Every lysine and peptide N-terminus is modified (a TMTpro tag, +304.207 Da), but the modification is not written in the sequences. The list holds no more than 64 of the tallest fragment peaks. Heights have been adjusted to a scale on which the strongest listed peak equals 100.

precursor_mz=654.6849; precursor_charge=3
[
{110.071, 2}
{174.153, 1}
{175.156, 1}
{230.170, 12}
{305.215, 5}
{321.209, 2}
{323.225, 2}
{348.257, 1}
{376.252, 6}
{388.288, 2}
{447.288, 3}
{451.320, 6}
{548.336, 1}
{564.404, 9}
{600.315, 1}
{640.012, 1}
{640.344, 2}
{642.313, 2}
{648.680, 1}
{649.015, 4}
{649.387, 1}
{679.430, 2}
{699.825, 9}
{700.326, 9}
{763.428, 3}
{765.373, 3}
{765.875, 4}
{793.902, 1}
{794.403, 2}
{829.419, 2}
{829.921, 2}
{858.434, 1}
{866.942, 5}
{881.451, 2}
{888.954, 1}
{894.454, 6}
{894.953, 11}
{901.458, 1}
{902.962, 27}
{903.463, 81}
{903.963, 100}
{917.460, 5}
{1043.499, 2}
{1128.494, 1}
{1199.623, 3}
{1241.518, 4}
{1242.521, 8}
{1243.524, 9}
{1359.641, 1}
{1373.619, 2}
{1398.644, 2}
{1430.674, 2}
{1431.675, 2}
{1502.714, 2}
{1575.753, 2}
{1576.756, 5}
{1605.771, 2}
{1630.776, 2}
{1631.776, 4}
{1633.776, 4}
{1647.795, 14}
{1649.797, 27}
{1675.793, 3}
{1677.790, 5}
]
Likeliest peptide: AATTNPSQGEDLK + a sodium ion in place of a proton (+21.982 Da) (site open)
ID confidence: 40%
Fragment assignments: 564.404 -> y2, 451.320 -> y1, 376.252 -> b1, 305.215 -> cleaved tag, 649.015 -> precursor-NH3+++, 763.428 -> b5, 447.288 -> b2, 1199.623 -> y8, 794.403 -> y12++ isotope, 679.430 -> y3, 1398.644 -> b11, 548.336 -> b3, 600.315 -> y8++, 649.387 -> b4, 648.680 -> precursor-H2O+++, 348.257 -> a1, 793.902 -> y12++

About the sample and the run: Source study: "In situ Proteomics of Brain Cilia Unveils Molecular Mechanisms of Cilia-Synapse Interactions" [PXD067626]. Organism: Mus musculus. Experimental condition: extract: streptavidin-enriched biotinylated proteins; fraction: fraction 3. The sample was digested using trypsin. MS2 fragmentation method: HCD.